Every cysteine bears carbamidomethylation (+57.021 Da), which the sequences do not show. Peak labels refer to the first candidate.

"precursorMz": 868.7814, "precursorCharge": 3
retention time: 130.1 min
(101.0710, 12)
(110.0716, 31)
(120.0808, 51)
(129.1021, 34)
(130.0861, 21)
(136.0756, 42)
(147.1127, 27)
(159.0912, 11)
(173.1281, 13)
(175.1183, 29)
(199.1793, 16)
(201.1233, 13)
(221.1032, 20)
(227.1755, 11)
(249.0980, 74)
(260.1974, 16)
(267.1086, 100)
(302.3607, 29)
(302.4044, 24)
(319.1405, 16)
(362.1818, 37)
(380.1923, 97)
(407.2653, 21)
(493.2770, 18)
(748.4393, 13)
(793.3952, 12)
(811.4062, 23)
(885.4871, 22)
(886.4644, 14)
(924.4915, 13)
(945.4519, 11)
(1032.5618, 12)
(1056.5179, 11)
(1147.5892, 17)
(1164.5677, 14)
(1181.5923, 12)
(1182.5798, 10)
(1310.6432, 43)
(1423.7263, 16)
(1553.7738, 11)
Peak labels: 267.11 b2; 380.19 b3; 249.10 b2-H2O; 120.08 imm F; 1310.64 y10; 136.08 imm Y; 362.18 b3-H2O; 129.10 y1-H2O; 110.07 imm H; 147.11 y1; 811.41 b7; 885.49 y7; 130.09 y1-NH3; 407.27 y3; 493.28 b4; 1147.59 y9; 199.18 II-CO internal; 1423.73 y11; 319.14 FGN internal; 260.20 y2; 1164.57 b10-NH3; 924.49 b8; 748.44 y6; 1032.56 y8; 101.07 imm Q; 793.40 b7-H2O; 1181.59 b10; 227.18 II internal; 1182.58 b10 iso1
Candidate sequences: {"EHIIFGNIQEIYDFHNNIFLK": "99%"}
Formula: C123H178N30O33
Calculated mass: 2603.3173 Da
Backbone bonds with an ion: 14 of 20
Order not shown by the fragments: E1-H2, F5-N7, Q9-E10, N16-I18

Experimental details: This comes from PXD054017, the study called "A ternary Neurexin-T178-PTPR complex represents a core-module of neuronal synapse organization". The study covers Mus musculus and Rattus norvegicus. Sample conditions: material: brain membrane fraction; treatment: none (input membranes); method: Q Exactive HF-X, HCD top25. For digestion, trypsin was used. Acquired with HCD fragmentation.